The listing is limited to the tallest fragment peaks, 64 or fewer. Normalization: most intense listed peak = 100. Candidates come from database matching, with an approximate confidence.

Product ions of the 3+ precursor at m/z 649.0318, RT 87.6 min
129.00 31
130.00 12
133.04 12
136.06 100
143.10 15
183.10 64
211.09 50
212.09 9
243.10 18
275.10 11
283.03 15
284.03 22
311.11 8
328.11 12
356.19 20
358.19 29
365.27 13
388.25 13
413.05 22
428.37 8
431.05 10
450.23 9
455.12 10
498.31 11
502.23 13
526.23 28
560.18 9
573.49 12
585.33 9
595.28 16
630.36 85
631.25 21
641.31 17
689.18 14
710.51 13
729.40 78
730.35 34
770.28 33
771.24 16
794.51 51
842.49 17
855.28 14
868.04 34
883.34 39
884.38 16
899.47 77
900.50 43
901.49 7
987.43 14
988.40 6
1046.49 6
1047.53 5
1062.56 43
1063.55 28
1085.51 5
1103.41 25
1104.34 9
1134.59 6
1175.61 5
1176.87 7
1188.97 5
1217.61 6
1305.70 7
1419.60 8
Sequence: PLFPADELYGIVGANLKK
Match probability: 0.99
Lower-ranked matches: none in contention
Modifications: none
Chemical formula: C92H145N21O25
Backbone bonds with an ion: 14 of 17
Precursor neutral mass: 1944.074 Da
Cleavage: one end was not made by the enzyme
Stretches of unproven order: P1-L2, G13-A14
Identified fragments:
  129.00 y1-H2O
  136.06 Imm-Y
  183.10 a2
  211.09 b2
  275.10 y2
  358.19 b3
  365.27 y7²⁺
  388.25 y3
  450.23 y9²⁺
  455.12 b4
  502.23 y4
  526.23 b5
  630.36 y6
  631.25 y6+i
  641.31 b6
  710.51 y13²⁺
  729.40 y7
  730.35 y7+i
  770.28 b7
  771.24 b7+i
  794.51 y15²⁺
  842.49 y8
  868.04 y16²⁺
  883.34 b8
  884.38 b8+i
  899.47 y9
  900.50 y9+i
  1046.49 b9
  1062.56 y10
  1063.55 y10+i
  1085.51 b10-H2O
  1103.41 b10
  1104.34 b10+i
  1175.61 y11
  1419.60 y13

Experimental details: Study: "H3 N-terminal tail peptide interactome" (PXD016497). This one is from Xenopus laevis. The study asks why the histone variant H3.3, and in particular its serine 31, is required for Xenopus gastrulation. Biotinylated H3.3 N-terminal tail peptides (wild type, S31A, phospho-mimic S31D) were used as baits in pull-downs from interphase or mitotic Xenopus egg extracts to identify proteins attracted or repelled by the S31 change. Sample conditions: material: egg extract; extract: biotinylated H3.3 N-terminal tail peptide pull-down, streptavidin beads. The peptides come from proteins digested with trypsin. MS instrument: Orbitrap Fusion | fragmentation: HCD. MS2 resolution: low (0.5 m/z tolerance).